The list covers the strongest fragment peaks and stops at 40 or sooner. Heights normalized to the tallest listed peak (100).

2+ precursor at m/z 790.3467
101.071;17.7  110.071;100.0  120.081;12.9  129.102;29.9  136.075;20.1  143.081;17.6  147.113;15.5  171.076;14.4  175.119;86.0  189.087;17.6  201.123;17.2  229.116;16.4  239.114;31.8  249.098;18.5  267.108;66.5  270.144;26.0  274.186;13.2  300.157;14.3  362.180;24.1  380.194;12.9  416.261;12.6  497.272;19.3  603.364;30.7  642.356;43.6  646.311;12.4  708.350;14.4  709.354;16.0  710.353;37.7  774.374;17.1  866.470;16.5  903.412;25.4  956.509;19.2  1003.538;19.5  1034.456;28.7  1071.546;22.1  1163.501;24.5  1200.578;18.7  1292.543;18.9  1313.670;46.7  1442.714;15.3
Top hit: STVEEMEQQDEVR, 99%
Molecular formula: C62H102N18O28S | Precursor error: -2.7 ppm | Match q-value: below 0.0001 | Protein: Dual 3',5'-cyclic-AMP and -GMP phosphodiesterase 11 (Pde11, Q9VJ79) | Residues: 470-482 | Measured neutral mass: 1578.679 Da
What each peak is: 101.07 immonium Q, 171.08 b2-H2O, 175.12 y1, 189.09 b2, 270.14 b3-H2O, 274.19 y2, 646.31 y5, 774.37 y6, 903.41 y7, 1034.46 y8, 1163.50 y9, 1292.54 y10

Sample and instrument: Sample: Drosophila melanogaster. Proteins were digested with trypsin. Run on Q Exactive, fragmented with HCD.